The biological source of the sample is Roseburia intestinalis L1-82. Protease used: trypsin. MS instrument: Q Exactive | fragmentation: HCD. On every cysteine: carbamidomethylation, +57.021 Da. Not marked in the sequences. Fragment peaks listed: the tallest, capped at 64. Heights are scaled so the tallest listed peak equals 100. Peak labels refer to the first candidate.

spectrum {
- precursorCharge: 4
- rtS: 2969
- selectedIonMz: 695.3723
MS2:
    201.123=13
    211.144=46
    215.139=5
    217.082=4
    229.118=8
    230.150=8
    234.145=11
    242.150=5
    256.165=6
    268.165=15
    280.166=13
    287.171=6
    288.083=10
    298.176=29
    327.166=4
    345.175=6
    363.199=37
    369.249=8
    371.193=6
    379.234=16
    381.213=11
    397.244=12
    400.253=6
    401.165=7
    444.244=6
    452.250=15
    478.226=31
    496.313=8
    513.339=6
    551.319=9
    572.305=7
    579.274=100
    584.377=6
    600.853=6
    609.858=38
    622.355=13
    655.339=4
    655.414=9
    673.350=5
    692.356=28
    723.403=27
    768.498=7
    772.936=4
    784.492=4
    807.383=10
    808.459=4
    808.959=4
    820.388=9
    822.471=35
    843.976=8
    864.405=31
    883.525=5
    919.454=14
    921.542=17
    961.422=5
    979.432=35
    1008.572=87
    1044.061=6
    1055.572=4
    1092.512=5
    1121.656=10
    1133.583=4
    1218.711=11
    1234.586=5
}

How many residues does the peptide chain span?
A total of 27 residues.

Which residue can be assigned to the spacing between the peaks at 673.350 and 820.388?
The distance between the peaks is 147.038, which fits the residue mass of methionine (M) with oxidation, 147.035.

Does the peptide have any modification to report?
Yes, this peptide has oxidation on M8.

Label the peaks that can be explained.
363.199	y3
478.226	y4
579.274	y5
692.356	y6
807.383	y7
864.405	y8
979.432	y9
1092.512	y10
1234.586	y12
230.150	b2
345.175	b3
444.244	b4
572.305	b6
673.350	b7
820.388	b8
919.454	b9
1133.583	b11
772.936	b15++
808.459	b16++
843.976	b17++
1044.061	b21++
961.422	y9-H2O
327.166	b3-H2O
655.339	b7-H2O
201.123	LD-CO internal
215.139	IT internal
217.082	TD internal
229.118	LD internal
256.165	LAA internal
287.171	TGK internal
288.083	DGD internal
369.249	ILAA internal
371.193	AALD internal
400.253	ITGK internal
401.165	LDGD internal
808.959	b16++ M+1

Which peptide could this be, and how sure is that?
TKDVGATM[+15.9949]VITGKILAALDGDITDSTR
Conf.: 99%
Probable co-eluting peptide: GIPISVVTAVAFSK [z=2] - y2 234.145, b3 268.165, y3 381.213, y4 452.250, y5 551.319, y6 622.355, y7 723.403, y8 822.471, y9 921.542, y10 1008.572, y11 1121.656, y12 1218.711